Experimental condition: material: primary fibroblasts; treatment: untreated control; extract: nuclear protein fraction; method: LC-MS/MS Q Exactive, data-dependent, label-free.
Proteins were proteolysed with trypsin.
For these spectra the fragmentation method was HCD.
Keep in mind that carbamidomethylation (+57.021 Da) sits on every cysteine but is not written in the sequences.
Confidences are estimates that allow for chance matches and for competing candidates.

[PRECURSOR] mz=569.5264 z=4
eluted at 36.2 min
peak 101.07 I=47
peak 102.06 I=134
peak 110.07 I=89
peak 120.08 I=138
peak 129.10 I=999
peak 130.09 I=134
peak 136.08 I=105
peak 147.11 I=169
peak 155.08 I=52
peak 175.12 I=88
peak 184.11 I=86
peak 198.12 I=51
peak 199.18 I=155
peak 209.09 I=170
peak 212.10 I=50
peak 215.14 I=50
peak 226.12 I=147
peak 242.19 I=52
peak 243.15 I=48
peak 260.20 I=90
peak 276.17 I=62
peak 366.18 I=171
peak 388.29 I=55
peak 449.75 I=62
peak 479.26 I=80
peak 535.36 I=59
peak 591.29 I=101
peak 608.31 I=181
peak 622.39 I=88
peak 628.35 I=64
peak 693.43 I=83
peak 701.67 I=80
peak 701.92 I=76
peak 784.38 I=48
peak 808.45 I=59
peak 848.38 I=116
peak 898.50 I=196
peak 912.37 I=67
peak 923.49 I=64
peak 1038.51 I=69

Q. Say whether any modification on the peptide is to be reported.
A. Modifications to report: none.

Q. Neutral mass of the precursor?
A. Result 2274.076 Da; calc: (m/z − 1.00728) × 4.

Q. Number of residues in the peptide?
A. Residue count: 21.

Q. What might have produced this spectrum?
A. NKPGPNIESGNEDDDASFKIK 0.99

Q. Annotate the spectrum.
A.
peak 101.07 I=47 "?"
peak 102.06 I=134 "immonium E"
peak 110.07 I=89 "?"
peak 120.08 I=138 "immonium F"
peak 129.10 I=999 "y1-H2O"
peak 130.09 I=134 "y1-NH3"
peak 136.08 I=105 "?"
peak 147.11 I=169 "y1"
peak 155.08 I=52 "?"
peak 175.12 I=88 "?"
peak 184.11 I=86 "?"
peak 198.12 I=51 "?"
peak 199.18 I=155 "?"
peak 209.09 I=170 "?"
peak 212.10 I=50 "?"
peak 215.14 I=50 "?"
peak 226.12 I=147 "b2-NH3"
peak 242.19 I=52 "y2-H2O"
peak 243.15 I=48 "b2"
peak 260.20 I=90 "y2"
peak 276.17 I=62 "?"
peak 366.18 I=171 "internal PGPN"
peak 388.29 I=55 "y3"
peak 449.75 I=62 "?"
peak 479.26 I=80 "internal PGPNI"
peak 535.36 I=59 "y4"
peak 591.29 I=101 "b6-NH3"
peak 608.31 I=181 "b6"
peak 622.39 I=88 "y5"
peak 628.35 I=64 "?"
peak 693.43 I=83 "y6"
peak 701.67 I=80 "?"
peak 701.92 I=76 "?"
peak 784.38 I=48 "?"
peak 808.45 I=59 "y7"
peak 848.38 I=116 "?"
peak 898.50 I=196 "?"
peak 912.37 I=67 "?"
peak 923.49 I=64 "y8"
peak 1038.51 I=69 "y9"

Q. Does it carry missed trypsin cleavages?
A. The number of missed sites is 1: after K19.